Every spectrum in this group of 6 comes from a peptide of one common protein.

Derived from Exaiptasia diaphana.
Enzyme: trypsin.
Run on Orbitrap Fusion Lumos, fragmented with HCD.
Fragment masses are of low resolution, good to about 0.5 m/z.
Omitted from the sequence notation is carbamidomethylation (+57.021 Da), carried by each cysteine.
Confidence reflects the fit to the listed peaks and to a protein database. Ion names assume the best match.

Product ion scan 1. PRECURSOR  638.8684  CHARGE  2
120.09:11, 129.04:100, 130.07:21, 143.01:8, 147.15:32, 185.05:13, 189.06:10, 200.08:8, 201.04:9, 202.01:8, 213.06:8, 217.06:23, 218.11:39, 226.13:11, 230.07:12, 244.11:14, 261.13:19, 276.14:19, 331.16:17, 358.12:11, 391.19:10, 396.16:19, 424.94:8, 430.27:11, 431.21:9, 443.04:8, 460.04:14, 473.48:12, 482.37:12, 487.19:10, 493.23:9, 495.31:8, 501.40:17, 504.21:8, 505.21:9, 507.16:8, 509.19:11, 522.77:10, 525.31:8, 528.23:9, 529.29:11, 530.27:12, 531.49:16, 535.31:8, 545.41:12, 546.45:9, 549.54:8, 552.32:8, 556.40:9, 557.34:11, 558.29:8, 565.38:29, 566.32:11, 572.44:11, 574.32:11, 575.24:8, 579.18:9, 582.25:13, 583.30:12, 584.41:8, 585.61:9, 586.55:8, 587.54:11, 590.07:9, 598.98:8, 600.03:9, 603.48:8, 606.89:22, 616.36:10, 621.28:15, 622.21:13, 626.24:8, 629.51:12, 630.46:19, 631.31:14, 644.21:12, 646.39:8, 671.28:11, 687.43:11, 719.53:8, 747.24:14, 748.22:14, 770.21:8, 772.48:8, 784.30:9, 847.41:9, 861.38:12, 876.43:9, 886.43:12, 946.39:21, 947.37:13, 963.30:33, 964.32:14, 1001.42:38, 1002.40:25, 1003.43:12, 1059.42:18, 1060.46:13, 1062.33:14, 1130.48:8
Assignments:
129.04 y1-18
218.11 y2
1001.42 y9
147.15 y1
1002.40 y9 isotope
946.39 b8
276.14 b2
1059.42 b9
331.16 y3
501.40 y9^2+
748.22 b6
1060.46 b9 isotope
947.37 b8 isotope
644.21 y6
886.43 y8
430.27 y4
529.29 y5
487.19 b4-18
391.19 b3
847.41 b7
505.21 b4
1130.48 b10
772.48 y7
200.08 y2-18
Sequences that fit:
1. FKDNKDVVIAK (99%)

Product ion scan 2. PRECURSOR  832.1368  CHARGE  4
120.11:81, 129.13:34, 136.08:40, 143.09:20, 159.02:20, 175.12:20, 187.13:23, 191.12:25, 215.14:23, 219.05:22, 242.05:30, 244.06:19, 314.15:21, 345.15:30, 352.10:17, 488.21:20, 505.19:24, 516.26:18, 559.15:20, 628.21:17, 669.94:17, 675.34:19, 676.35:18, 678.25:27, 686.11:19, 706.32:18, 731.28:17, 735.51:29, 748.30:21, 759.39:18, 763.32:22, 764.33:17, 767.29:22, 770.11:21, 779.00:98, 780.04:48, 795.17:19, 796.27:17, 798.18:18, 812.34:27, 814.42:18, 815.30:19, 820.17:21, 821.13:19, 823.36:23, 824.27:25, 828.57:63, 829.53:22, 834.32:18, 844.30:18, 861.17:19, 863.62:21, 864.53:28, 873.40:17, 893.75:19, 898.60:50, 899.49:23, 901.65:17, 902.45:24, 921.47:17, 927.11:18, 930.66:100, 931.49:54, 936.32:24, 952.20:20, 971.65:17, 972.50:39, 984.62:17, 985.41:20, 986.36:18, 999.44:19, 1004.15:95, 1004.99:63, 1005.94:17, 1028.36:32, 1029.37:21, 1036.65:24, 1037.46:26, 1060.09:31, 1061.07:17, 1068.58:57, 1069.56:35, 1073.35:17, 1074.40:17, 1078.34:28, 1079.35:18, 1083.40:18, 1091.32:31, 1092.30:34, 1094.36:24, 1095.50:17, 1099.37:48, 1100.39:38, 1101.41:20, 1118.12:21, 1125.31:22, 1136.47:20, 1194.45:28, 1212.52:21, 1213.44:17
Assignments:
930.66 y18^2+
779.00 y15^2+
1004.15 y19^2+
120.11 imm F
828.57 y16^2+
1068.58 y20^2+
1099.37 y10
1100.39 y10 isotope
129.13 y1-18
1028.36 y9
1091.32 b11
1194.45 y11-18
812.34 y7
505.19 b5
219.05 b2
1212.52 y11
1029.37 y9 isotope
1118.12 y21^2+
748.30 b8
559.15 b6-17
675.34 y6
861.17 b9
844.30 b9-17
1073.35 b11-18
1213.44 y11 isotope
Sequences that fit:
1. AFTNAADGIDDVEFGM(ox)VSDAAIASEHKVEGDK (99%)

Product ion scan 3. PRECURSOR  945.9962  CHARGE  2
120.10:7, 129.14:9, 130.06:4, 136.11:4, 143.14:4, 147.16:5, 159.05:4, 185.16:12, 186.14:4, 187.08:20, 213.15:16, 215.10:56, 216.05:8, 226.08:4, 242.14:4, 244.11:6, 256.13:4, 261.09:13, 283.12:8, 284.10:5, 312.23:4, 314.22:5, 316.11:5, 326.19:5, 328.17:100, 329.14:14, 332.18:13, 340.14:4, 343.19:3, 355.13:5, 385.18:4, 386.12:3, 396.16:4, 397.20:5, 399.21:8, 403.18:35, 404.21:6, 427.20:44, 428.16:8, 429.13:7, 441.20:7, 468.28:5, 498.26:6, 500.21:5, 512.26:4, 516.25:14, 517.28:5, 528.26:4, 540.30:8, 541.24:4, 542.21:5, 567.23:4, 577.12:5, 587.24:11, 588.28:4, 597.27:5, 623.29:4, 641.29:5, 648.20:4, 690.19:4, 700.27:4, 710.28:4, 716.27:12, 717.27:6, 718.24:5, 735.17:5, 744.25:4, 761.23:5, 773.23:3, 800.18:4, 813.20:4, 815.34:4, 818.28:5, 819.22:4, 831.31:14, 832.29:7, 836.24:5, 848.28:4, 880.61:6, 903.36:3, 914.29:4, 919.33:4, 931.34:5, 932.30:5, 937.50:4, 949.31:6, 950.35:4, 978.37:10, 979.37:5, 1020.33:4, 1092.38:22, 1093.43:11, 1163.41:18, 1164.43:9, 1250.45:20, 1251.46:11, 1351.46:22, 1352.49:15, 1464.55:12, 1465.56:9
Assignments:
328.17 b3
215.10 b2
427.20 b4
403.18 y4
1351.46 y13
1092.38 y10
1250.45 y12
187.08 a2
1163.41 y11
1352.49 y13 isotope
516.25 y5
831.31 y8
261.09 y2
332.18 y3
1464.55 y14
716.27 y7
587.24 y6
1093.43 y10 isotope
1251.46 y12 isotope
978.37 y9
1465.56 y14 isotope
1164.43 y11 isotope
428.16 b4 isotope
399.21 a4
540.30 b5
832.29 y8 isotope
120.10 imm F
717.27 y7 isotope
404.21 y4 isotope
498.26 y5-18
244.11 y2-17
147.16 y1
517.28 y5 isotope
979.37 y9 isotope
641.29 b6
588.28 y6 isotope
623.29 b6-18
710.28 b7-18
700.27 a7
385.18 y4-18
512.26 a5
541.24 b5 isotope
Sequences that fit:
1. DVLVLTSANFDEAIAANK (99%)

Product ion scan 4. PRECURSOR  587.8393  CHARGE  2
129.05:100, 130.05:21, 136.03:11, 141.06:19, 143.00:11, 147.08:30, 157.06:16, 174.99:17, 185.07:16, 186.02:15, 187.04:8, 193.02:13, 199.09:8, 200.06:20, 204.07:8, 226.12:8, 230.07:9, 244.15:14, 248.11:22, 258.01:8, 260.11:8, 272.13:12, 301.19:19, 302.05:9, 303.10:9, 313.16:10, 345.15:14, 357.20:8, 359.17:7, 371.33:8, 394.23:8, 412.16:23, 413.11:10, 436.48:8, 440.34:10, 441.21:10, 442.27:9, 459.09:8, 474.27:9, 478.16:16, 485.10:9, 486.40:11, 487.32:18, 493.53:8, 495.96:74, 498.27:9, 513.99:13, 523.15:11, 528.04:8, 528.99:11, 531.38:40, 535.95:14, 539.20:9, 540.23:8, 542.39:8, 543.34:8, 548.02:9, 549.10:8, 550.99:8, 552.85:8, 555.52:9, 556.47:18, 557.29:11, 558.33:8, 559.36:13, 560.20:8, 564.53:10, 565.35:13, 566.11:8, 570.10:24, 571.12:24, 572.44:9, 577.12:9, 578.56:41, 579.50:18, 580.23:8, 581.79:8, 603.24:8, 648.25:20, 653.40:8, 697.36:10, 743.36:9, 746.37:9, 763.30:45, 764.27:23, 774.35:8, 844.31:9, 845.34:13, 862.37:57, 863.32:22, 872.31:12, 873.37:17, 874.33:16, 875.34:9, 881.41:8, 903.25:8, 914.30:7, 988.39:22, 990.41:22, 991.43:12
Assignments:
129.05 y1-18
495.96 y9^2+
862.37 y8
763.30 y7
578.56 precursor-18^2+
531.38 y10^2+
147.08 y1
412.16 b4
764.27 y7 isotope
863.32 y8 isotope
990.41 y9
248.11 y2
648.25 y6
478.16 y4
185.07 b2
157.06 a2
845.34 y8-17
991.43 y9 isotope
697.36 b7
313.16 b3
230.07 y2-18
394.23 b4-18
580.23 b6-18
359.17 y3-18
Sequences that fit:
1. LAKVDAVTETK (99%)

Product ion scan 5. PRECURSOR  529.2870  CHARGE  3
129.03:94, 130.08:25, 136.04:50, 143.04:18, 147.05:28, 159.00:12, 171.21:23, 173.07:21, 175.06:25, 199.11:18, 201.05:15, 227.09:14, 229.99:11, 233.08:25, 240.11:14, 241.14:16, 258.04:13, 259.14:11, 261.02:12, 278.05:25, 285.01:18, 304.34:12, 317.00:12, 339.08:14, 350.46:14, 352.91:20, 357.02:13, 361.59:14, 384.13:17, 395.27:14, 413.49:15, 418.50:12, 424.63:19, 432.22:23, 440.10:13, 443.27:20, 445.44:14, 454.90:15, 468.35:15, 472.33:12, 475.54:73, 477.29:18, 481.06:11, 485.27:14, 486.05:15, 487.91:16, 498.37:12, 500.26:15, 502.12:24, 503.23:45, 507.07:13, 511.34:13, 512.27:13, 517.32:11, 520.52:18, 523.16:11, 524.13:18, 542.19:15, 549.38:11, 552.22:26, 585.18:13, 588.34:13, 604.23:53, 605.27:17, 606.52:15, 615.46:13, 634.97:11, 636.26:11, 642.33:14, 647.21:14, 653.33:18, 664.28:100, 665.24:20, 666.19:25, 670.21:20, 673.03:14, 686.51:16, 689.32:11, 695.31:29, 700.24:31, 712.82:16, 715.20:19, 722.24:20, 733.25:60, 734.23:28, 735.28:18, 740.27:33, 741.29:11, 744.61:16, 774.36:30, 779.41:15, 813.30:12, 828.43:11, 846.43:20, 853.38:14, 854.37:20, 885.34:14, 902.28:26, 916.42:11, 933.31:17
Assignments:
129.03 y1-18
733.25 y7
604.23 y6
503.23 y5
740.27 b8
147.05 y1
734.23 y7 isotope
552.22 b6
432.22 y4
846.43 y8
653.33 b7
933.31 y9
384.13 b4
605.27 y6 isotope
542.19 b11^2+
853.38 b9
229.99 b2
741.29 b8 isotope
636.26 b7-17
Sequences that fit:
1. KTGPPATSLETADAVK (99%)

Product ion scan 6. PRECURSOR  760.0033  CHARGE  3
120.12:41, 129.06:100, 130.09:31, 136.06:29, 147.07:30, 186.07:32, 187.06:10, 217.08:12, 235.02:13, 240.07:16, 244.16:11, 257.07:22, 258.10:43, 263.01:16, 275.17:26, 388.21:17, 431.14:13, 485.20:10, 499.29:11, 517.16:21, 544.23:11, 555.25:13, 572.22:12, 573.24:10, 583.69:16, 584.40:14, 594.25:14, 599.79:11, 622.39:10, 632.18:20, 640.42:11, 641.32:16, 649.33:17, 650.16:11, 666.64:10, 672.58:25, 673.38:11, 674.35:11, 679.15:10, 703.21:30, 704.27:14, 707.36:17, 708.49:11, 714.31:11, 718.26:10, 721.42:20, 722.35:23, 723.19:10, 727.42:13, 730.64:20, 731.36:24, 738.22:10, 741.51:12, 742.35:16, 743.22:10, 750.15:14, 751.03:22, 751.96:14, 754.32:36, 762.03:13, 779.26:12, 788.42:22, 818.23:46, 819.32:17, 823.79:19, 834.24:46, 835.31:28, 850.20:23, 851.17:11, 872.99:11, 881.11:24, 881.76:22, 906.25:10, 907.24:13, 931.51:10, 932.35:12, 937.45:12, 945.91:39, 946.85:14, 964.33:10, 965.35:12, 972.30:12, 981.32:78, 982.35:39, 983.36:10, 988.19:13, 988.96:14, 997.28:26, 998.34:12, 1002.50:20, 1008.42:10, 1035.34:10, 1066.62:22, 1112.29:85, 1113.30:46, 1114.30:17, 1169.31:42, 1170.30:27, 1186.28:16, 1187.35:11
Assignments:
129.06 y1-18
1112.29 b9
981.32 y8
834.24 b7
818.23 y7
1113.30 b9 isotope
1169.31 b10
120.12 imm F
982.35 y8 isotope
945.91 b16^2+
147.07 y1
703.21 y6
136.06 imm Y
835.31 b7 isotope
1170.30 b10 isotope
997.28 b8
275.17 y2
788.42 b13^2+
1066.62 b18^2+
257.07 y2-18
517.16 y4
1002.50 b17^2+
730.64 b12^2+
632.18 y5
823.79 b14^2+
819.32 y7 isotope
388.21 y3
649.33 b11^2+
641.32 y11^2+
583.69 y10^2+
263.01 b2
704.27 y6 isotope
235.02 a2
555.25 y9^2+
998.34 b8 isotope
964.33 y8-17
1008.42 y17^2+
Sequences that fit:
1. FDEGRNDYDGKYDADEIQK (99%)

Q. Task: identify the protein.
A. Protein disulfide-isomerase (A0A913X8F3).

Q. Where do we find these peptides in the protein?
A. DVLVLTSANFDEAIAANK (25-42), LAKVDAVTETK (79-89), KTGPPATSLETADAVK (129-144), AFTNAADGIDDVEFGMVSDAAIASEHKVEGDK (167-198), FDEGRNDYDGKYDADEIQK (205-223), FKDNKDVVIAK (411-421).

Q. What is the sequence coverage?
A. 107 of the 520 residues, or 21%.